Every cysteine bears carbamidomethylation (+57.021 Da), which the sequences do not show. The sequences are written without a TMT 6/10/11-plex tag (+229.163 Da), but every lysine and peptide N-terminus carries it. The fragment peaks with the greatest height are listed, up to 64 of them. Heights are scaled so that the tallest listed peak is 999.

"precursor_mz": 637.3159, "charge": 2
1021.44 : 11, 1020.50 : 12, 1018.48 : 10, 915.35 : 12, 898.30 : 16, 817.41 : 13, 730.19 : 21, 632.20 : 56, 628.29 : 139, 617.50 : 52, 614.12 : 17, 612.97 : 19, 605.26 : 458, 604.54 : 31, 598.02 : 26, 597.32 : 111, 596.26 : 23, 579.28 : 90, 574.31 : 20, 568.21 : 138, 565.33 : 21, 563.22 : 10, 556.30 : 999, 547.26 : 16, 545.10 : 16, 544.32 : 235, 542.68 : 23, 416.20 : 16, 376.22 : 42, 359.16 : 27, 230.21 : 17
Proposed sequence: EGM[Oxidation]S[Phospho]PAK
Assignment confidence: 99%
PTMs: oxidation on M3 and phosphorylation on S4 | Chemical formula: C45[13C]8H91N10[15N]2O19PS | Theoretical neutral mass: 1272.6191 Da | Mass error: -1.4 ppm | Species: Homo sapiens | Neutral mass: 1272.617 Da | Residues the ladder does not order: E1-G2, P5-A6
Matched peaks: y(3) at 544.32, precursor-H2O 2+ at 628.29, b(4)-H3PO4 at 632.20, y(1) at 376.22, b(4) at 730.19, b(2) at 416.20, y(6)-H3PO4 at 817.41, b(3) at 563.22

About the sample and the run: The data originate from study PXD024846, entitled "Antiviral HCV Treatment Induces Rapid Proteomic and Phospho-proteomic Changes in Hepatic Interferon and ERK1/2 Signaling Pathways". Organism: Homo sapiens. The mass spectrometer used for acquisition was Orbitrap Fusion. Fragment m/z values are accurate only to about 0.5.